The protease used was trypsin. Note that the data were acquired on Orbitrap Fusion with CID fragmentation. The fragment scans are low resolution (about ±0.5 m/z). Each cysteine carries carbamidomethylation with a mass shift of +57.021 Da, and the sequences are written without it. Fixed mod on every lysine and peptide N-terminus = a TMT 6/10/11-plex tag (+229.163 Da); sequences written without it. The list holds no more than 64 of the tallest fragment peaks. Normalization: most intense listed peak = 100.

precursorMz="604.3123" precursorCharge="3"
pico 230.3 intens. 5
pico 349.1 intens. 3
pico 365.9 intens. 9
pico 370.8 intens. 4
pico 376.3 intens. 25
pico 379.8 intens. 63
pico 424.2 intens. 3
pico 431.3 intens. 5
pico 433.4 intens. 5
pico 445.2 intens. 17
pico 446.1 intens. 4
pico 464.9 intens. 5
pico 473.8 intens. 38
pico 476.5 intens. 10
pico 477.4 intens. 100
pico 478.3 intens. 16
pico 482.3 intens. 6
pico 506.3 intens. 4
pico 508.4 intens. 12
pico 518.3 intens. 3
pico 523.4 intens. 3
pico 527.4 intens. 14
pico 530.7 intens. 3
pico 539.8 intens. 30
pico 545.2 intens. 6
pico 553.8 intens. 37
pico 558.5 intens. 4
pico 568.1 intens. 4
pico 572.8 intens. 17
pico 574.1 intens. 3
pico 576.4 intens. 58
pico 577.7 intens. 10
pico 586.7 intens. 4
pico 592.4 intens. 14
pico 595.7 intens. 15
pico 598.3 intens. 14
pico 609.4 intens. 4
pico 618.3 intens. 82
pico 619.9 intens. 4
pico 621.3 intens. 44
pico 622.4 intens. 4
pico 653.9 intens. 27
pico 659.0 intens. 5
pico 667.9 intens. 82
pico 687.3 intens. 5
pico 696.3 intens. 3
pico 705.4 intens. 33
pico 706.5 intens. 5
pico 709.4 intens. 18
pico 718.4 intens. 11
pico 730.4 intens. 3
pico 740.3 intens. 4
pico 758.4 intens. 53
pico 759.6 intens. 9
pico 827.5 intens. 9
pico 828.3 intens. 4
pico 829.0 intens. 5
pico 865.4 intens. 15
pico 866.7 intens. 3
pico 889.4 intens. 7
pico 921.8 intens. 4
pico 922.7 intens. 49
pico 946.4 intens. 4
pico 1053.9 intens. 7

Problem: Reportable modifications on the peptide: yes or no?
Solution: No, none.

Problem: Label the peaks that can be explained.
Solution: {"477.4": "y2", "618.3": "b8^2", "667.9": "b9^2", "379.8": "b4^2", "576.4": "y3", "758.4": "b4", "621.3": "b3", "473.8": "b6^2 or y10^3", "553.8": "b7^2", "705.4": "y4", "376.3": "y1", "709.4": "b10-18^2", "445.2": "b5^2", "595.7": "y8^2", "865.4": "y5", "527.4": "y7^2", "598.3": "precursor-18^3", "718.4": "b10^2", "759.6": "b4 M+1", "889.4": "b5", "706.5": "y4 M+1", "433.4": "y5^2", "946.4": "b6", "622.4": "b3 M+1", "506.3": "b2", "730.4": "a4"}

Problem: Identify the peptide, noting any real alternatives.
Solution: YIDHMGCEVTK (0.99)

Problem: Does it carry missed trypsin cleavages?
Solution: It has none.

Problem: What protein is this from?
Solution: Coronin (PAPYR_8225, A0ABQ8UB24), residues 368 to 378.

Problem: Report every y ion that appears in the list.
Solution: y1, y2, y3, y4, y5, y7 and y8.

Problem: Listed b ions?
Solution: b2, b3, b4, b5, b6, b7, b8, b9 and b10.